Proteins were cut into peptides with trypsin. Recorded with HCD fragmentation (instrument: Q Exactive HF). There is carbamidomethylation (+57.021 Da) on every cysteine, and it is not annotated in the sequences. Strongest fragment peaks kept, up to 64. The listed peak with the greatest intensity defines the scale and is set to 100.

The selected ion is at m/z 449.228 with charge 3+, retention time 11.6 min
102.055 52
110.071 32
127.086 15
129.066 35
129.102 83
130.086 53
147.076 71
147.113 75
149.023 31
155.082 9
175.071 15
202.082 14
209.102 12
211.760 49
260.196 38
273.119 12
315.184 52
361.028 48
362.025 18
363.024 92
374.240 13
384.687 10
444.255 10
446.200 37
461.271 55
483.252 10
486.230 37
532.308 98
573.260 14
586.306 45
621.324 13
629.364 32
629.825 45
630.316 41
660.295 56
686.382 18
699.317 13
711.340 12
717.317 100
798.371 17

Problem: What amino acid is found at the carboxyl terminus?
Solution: K (lysine).

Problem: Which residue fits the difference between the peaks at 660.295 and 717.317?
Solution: A difference of 57.022 is observed; it matches glycine (G), residue mass 57.021.

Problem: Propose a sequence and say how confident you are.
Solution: SSDRVDGPASNLK
Estimated confidence: 99%

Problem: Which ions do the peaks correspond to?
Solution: 127.086 = internal-GP-CO | 129.102 = y1-H2O | 130.086 = y1-NH3 | 147.076 = a2 | 147.113 = y1 | 155.082 = internal-GP | 175.071 = b2 | 202.082 = internal-SN | 260.196 = y2 | 273.119 = internal-ASN | 315.184 = y6²⁺ | 374.240 = y3 | 446.200 = b4 | 461.271 = y4 | 483.252 = internal-PASNL | 486.230 = internal-DRVD | 532.308 = y5 | 586.306 = y11²⁺ | 629.364 = y6 | 629.825 = y12²⁺ | 660.295 = b6 | 686.382 = y7 | 717.317 = b7

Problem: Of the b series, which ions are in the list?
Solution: b2, b4, b6 and b7.

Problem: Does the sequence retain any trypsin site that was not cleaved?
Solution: The number of missed sites is 1: after R4.

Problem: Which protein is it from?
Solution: Collagen alpha-3(VI) chain (COL6A3, P12111), residues 952 to 964.

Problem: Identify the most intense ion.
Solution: The peak at m/z 717.317 is the ion b7, which here means the first 7 residues (SSDRVDG), charge 1+.